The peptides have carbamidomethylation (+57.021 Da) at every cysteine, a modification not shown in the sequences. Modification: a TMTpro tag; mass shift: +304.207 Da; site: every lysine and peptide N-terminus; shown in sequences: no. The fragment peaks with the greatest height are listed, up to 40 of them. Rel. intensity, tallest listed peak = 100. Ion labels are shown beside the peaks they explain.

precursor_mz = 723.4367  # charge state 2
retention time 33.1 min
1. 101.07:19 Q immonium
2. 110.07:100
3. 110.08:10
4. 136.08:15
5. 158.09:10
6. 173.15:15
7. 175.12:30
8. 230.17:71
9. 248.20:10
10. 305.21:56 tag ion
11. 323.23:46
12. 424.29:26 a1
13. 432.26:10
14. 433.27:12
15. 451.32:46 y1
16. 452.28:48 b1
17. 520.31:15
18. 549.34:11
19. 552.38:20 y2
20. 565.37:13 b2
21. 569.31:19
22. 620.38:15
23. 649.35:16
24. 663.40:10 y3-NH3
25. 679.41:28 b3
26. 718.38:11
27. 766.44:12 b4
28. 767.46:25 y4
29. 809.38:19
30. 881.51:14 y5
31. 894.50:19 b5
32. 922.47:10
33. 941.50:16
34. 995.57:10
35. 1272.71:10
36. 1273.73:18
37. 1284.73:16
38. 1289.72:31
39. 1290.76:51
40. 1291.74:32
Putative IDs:
1. FLNSQTK | 99%
Elemental formula: C53[13C]14H110N12[15N]4O18 | Theoretical neutral mass: 1444.8535 Da | Precursor error: +3.7 ppm | Explained intensity: 35% | Cleavages seen: 6 of 6 | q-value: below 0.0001 | Protein match: Leucine-rich repeat-containing protein 47 (Lrrc47, Q505F5) | Observed mass: 1444.859 Da

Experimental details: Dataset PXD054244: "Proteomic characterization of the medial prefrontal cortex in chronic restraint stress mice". The sample derives from Mus musculus. Recorded for this sample: material: medial prefrontal cortex. The peptides come from proteins digested with trypsin. The data come from Orbitrap Fusion Lumos.